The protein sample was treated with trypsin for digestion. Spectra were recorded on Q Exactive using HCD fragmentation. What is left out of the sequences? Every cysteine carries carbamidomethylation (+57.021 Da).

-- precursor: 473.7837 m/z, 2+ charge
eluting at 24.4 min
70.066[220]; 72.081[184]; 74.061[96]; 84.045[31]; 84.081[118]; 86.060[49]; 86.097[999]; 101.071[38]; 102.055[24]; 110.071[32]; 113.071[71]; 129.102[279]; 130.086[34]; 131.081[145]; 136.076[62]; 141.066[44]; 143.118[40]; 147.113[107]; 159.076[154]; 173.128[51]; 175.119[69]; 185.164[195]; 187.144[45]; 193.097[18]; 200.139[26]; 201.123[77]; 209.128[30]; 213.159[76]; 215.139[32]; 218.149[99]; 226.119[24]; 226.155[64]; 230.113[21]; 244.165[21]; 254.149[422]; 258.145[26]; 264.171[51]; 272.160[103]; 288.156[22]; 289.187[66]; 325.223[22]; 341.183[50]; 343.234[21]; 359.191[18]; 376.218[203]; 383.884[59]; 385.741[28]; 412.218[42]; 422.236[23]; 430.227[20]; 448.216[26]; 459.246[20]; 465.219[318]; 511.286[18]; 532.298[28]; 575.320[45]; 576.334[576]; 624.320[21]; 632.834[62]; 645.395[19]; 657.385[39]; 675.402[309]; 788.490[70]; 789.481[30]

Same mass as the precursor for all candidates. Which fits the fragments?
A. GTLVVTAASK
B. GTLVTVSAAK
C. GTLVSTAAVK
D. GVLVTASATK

B fits best. Ion types: b and y; matched: 7 for A, 9 for B, 6 for C and 1 for D.

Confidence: 0.99
Fragment ions:
- 72.081: imm(V)
- 74.061: imm(T)
- 84.081: imm(K-NH3)
- 86.097: imm(L/I)
- 129.102: y1-H2O
- 130.086: y1-NH3
- 131.081: a2
- 141.066: b2-H2O
- 147.113: y1
- 159.076: b2
- 185.164: LV-CO internal
- 187.144: TL-CO internal
- 200.139: y2-H2O
- 201.123: y2-NH3
- 213.159: LV internal
- 215.139: TL internal
- 218.149: y2
- 230.113: SAA internal
- 244.165: a3
- 254.149: b3-H2O
- 258.145: VSA internal
- 272.160: b3
- 288.156: TVS internal
- 289.187: y3
- 359.191: y4-NH3
- 376.218: y4
- 385.741: y8-H2O++
- 576.334: y6
- 675.402: y7
- 788.490: y8